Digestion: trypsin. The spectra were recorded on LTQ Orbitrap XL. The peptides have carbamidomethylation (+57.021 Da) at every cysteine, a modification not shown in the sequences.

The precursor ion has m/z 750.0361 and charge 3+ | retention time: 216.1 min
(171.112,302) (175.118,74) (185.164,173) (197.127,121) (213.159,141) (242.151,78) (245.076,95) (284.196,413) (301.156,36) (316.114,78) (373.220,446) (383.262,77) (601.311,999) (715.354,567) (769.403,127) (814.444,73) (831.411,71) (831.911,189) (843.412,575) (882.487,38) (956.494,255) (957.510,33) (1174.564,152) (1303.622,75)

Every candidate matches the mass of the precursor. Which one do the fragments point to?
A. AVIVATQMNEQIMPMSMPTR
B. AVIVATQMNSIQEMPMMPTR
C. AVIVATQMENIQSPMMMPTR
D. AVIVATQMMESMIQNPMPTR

AVIVATQMMESMIQNPMPTR, choice D. Matching b and y ions: 6 for A, 6 for B, 6 for C and 13 for D.

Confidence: 99%
Ion assignments:
ion	m/z
y1	175.118
y3	373.220
y5	601.311
y5++	301.156
y6	715.354
y7	843.412
y8	956.494
y10	1174.564
y11	1303.622
b2	171.112
b3	284.196
b4	383.262
b8	814.444
internal VI-CO	185.164
internal VI	213.159
internal IQ	242.151